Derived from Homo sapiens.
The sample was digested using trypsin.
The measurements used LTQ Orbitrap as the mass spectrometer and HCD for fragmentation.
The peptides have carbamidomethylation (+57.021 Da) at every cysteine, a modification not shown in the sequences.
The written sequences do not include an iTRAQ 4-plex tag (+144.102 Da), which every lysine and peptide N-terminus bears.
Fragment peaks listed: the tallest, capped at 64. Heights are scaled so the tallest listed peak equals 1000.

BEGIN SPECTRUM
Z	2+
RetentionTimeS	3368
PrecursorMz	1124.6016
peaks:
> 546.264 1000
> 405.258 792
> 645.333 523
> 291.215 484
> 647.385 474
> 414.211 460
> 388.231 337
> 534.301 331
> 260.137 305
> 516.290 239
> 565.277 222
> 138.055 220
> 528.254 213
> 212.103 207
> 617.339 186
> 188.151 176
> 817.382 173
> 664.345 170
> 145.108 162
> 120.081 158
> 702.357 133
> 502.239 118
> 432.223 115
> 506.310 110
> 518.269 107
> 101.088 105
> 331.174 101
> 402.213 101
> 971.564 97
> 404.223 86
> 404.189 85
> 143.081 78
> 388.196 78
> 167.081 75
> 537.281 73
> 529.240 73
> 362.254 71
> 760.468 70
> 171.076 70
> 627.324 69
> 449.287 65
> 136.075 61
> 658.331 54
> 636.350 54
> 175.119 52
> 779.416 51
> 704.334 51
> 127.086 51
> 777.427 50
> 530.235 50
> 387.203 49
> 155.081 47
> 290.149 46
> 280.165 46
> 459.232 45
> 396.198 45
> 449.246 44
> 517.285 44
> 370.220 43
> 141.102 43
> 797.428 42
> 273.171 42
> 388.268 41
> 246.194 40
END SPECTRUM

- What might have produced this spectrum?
  QEYVLTQQGFIYQGSAK (firm)

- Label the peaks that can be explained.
  120.081 [Imm-F] | 136.075 [Imm-Y] | 273.171 [b1] | 291.215 [y1] | 362.254 [y2] | 402.213 [b2] | 449.287 [y3] | 506.310 [y4] | 537.281 [a3] | 565.277 [b3] | 617.339 [y5-NH3] | 636.350 [a4] | 664.345 [b4] | 777.427 [b5] | 779.416 [y6-H2O] | 797.428 [y6]